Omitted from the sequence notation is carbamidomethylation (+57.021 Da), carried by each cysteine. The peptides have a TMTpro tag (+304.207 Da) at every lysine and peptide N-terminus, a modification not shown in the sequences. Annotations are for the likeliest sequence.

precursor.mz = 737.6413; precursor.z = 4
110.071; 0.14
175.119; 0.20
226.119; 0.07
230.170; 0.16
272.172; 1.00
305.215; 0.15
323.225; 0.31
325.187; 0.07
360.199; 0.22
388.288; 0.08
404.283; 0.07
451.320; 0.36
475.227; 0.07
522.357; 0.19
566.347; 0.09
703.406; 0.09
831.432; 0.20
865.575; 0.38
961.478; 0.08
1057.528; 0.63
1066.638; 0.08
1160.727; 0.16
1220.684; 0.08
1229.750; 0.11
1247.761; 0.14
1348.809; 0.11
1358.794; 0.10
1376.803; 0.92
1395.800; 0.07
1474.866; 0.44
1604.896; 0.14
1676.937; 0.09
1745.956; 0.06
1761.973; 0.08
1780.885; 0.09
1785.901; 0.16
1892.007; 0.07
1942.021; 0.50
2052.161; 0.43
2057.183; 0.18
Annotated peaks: y1 = 175.119 | whole tag = 305.215 | y3 = 360.199 | y4 = 475.227 | y8 = 831.432 | b2 = 865.575 | y10 = 1057.528 | b5 = 1160.727 | b6-H2O = 1229.750 | b6 = 1247.761 | a7 = 1348.809 | b7-H2O = 1358.794 | b7 = 1376.803 | b9 = 1604.896
Top hit: KQPPTSEPMASQPEGSLVDGQR
Confidence: fairly high
Other possibilities: none
Chemical formula: C113[13C]14H209N31[15N]4O42S
Bonds covered: 10 of 21

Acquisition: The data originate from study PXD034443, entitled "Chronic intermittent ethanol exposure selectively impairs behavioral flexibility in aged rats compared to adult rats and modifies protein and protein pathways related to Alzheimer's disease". Species of origin: Rattus norvegicus. Experimental condition: material: hippocampus; time: young adult (8 weeks old at start); tmt mix: ethanol gavage and water gavage rats; fraction: 1. Proteins were proteolysed with trypsin. The data come from Q Exactive HF.